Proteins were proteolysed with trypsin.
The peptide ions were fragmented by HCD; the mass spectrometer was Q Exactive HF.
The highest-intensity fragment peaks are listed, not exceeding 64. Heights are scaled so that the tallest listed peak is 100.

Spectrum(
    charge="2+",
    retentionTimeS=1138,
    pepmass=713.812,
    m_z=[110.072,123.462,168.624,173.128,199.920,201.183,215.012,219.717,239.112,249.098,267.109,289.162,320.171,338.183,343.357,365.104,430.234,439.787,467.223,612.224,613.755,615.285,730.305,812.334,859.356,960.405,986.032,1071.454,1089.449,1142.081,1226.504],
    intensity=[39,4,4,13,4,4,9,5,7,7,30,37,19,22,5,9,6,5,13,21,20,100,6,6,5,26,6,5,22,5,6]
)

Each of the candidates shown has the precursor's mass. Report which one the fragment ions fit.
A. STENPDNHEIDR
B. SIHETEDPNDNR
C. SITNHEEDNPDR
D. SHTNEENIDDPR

Pick B, SIHETEDPNDNR.

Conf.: 99%
Fragment annotation: 110.072 is imm. H, 173.128 is a2, 239.112 is int HE-CO, 249.098 is int HE-H2O, 267.109 is int HE, 289.162 is y2, 320.171 is b3-H2O, 338.183 is b3, 467.223 is b4, 613.755 is y10^2+, 615.285 is y5, 730.305 is y6, 859.356 is y7, 960.405 is y8, 1089.449 is y9, 1226.504 is y10